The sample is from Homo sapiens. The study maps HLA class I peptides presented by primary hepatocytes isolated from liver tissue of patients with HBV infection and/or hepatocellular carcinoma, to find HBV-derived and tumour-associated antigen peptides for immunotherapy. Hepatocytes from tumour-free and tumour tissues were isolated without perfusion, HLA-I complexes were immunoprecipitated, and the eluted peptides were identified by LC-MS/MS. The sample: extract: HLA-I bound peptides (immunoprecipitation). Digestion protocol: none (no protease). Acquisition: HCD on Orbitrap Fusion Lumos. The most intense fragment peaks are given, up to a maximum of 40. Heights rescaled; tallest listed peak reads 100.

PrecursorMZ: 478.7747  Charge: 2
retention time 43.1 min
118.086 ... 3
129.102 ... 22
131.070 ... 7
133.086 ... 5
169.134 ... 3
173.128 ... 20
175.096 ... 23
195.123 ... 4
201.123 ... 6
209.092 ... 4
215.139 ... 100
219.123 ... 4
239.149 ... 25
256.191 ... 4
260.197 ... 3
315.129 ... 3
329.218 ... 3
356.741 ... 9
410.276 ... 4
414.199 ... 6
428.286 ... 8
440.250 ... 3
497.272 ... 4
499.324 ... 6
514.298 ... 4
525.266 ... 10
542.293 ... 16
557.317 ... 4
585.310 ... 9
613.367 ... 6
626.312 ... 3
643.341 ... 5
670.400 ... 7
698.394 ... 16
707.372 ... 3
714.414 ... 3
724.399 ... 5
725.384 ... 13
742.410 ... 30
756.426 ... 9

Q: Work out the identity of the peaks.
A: 118.09 y1; 173.13 a2; 201.12 b2; 215.14 y2; 315.13 int. ANE; 329.22 b3; 410.28 b4-H2O; 414.20 int. VANE; 428.29 b4; 499.32 b5; 613.37 b6; 714.41 a7; 724.40 b7-H2O; 725.38 b7-NH3; 742.41 b7; 756.43 y7

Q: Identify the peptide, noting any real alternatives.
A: SLKVANEPV
Est. probability: 0.99

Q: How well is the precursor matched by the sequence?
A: The computed m/z is 478.7742; the error is therefore +1.0 ppm.

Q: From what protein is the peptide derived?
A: Delta-1-pyrroline-5-carboxylate dehydrogenase, mitochondrial (ALDH4A1, P30038), residues 29 to 37.

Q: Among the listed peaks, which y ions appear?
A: y1, y2 and y7.